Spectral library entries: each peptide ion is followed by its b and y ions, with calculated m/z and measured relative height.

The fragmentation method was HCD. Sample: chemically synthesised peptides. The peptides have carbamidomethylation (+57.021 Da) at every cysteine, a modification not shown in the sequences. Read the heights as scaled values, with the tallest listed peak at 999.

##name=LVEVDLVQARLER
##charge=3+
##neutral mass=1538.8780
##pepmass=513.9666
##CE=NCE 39
n | m/e | Relative intensity | ion
1 | 175.119 | 483 | y1
2 | 213.160 | 300 | b2
3 | 342.202 | 42 | b3
4 | 386.725 | 44 | y6(2+)
5 | 417.246 | 45 | y3
6 | 436.259 | 128 | y7(2+)
7 | 492.801 | 625 | y8(2+)
8 | 550.315 | 327 | y9(2+)
9 | 599.849 | 445 | y10(2+)
10 | 644.384 | 41 | y5
11 | 664.370 | 999 | y11(2+)
12 | 713.904 | 200 | y12(2+)
13 | 772.442 | 48 | y6

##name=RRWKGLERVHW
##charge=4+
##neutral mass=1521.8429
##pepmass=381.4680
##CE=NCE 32
n | m/e | Relative intensity | ion
1 | 157.108 | 76 | b2(2+)
2 | 205.097 | 333 | y1
3 | 342.156 | 68 | y2
4 | 342.194 | 23 | y8(3+)
5 | 361.549 | 701 | b8(3+)
6 | 394.572 | 192 | b9(3+)
7 | 399.248 | 41 | b6(2+)
8 | 440.258 | 999 | b10(3+)
9 | 456.255 | 34 | y10(3+)
10 | 463.770 | 164 | b7(2+)
11 | 499.289 | 33 | b3
12 | 541.820 | 83 | b8(2+)
13 | 591.354 | 253 | b9(2+)
14 | 896.474 | 31 | y7

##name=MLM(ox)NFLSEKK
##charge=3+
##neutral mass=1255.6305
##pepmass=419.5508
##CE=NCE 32
n | m/e | Relative intensity | ion
1 | 147.113 | 284 | y1
2 | 245.132 | 89 | b2
3 | 246.145 | 72 | y4(2+)
4 | 275.208 | 538 | y2
5 | 376.221 | 32 | y6(2+)
6 | 392.167 | 172 | b3
7 | 404.250 | 96 | y3
8 | 491.282 | 999 | y4
9 | 506.210 | 292 | b4
10 | 506.760 | 142 | y8(2+)
11 | 563.302 | 120 | y9(2+)
12 | 604.366 | 361 | y5
13 | 653.279 | 190 | b5
14 | 751.435 | 135 | y6
15 | 865.478 | 246 | y7
16 | 1012.513 | 43 | y8

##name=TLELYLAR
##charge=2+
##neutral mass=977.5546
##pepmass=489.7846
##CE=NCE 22
n | m/e | Relative intensity | ion
1 | 175.119 | 21 | y1
2 | 215.139 | 532 | b2
3 | 246.156 | 68 | y2
4 | 261.655 | 10 | y4(2+)
5 | 344.182 | 209 | b3
6 | 359.240 | 97 | y3
7 | 382.719 | 18 | y6(2+)
8 | 439.261 | 42 | y7(2+)
9 | 457.266 | 62 | b4
10 | 522.303 | 267 | y4
11 | 620.329 | 17 | b5
12 | 635.388 | 312 | y5
13 | 733.413 | 6 | b6
14 | 764.430 | 999 | y6
15 | 804.450 | 2 | b7
16 | 877.514 | 17 | y7

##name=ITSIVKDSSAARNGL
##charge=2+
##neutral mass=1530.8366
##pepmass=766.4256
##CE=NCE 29
n | m/e | Relative intensity | ion
1 | 215.139 | 227 | b2
2 | 302.171 | 215 | b3
3 | 415.255 | 235 | b4
4 | 509.767 | 179 | y10(2+)
5 | 559.302 | 245 | y11(2+)
6 | 659.360 | 362 | y13(2+)
7 | 688.374 | 156 | y7
8 | 700.878 | 362 | b14(2+)
9 | 709.884 | 463 | y14(2+)
10 | 775.406 | 377 | y8
11 | 890.433 | 999 | y9
12 | 1018.528 | 945 | y10
13 | 1117.596 | 499 | y11

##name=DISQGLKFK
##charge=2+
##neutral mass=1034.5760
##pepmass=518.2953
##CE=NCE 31
n | m/e | Relative intensity | ion
1 | 147.113 | 66 | y1
2 | 229.118 | 279 | b2
3 | 294.181 | 120 | y2
4 | 316.150 | 41 | b3
5 | 360.724 | 21 | y6(2+)
6 | 404.240 | 294 | y7(2+)
7 | 422.276 | 104 | y3
8 | 460.782 | 76 | y8(2+)
9 | 501.230 | 26 | b5
10 | 535.360 | 45 | y4
11 | 592.382 | 368 | y5
12 | 614.314 | 15 | b6
13 | 720.440 | 125 | y6
14 | 742.409 | 5 | b7
15 | 807.472 | 999 | y7
16 | 889.478 | 36 | b8

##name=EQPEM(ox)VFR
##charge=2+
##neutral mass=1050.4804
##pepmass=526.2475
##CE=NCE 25
n | m/e | Relative intensity | ion
1 | 175.119 | 28 | y1
2 | 258.108 | 164 | b2
3 | 322.187 | 53 | y2
4 | 349.171 | 1 | y5(2+)
5 | 397.697 | 999 | y6(2+)
6 | 421.256 | 38 | y3
7 | 461.726 | 3 | y7(2+)
8 | 568.291 | 43 | y4
9 | 697.334 | 34 | y5
10 | 794.387 | 687 | y6

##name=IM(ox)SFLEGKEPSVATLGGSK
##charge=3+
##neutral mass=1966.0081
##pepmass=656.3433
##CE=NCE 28
n | m/e | Relative intensity | ion
1 | 147.113 | 71 | y1
2 | 261.127 | 379 | b2
3 | 291.166 | 31 | y3
4 | 348.159 | 120 | b3
5 | 458.759 | 399 | y10(2+)
6 | 461.272 | 90 | y5
7 | 495.227 | 77 | b4
8 | 526.260 | 117 | b9(2+)
9 | 562.320 | 123 | y6
10 | 574.786 | 26 | b10(2+)
11 | 587.327 | 24 | y12(2+)
12 | 608.311 | 47 | b5
13 | 615.838 | 157 | y13(2+)
14 | 633.357 | 261 | y7
15 | 667.837 | 38 | b12(2+)
16 | 680.359 | 182 | y14(2+)
17 | 732.425 | 86 | y8
18 | 736.901 | 209 | y15(2+)
19 | 810.421 | 184 | b15(2+)
20 | 810.436 | 184 | y16(2+)
21 | 819.457 | 113 | y9
22 | 853.952 | 999 | y17(2+)
23 | 916.510 | 458 | y10
24 | 927.469 | 271 | y18(2+)
25 | 1045.552 | 117 | y11
26 | 1051.513 | 95 | b9
27 | 1230.669 | 45 | y13

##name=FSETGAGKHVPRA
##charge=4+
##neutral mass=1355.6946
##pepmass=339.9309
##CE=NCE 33
n | m/e | Relative intensity | ion
1 | 235.108 | 65 | b2
2 | 246.156 | 45 | y2
3 | 290.172 | 391 | y5(2+)
4 | 343.209 | 999 | y3
5 | 354.219 | 79 | y6(2+)
6 | 382.730 | 158 | y7(2+)
7 | 418.248 | 156 | y8(2+)
8 | 442.277 | 575 | y4
9 | 446.759 | 246 | y9(2+)
10 | 497.283 | 227 | y10(2+)
11 | 561.804 | 40 | y11(2+)
12 | 579.336 | 651 | y5
13 | 764.453 | 89 | y7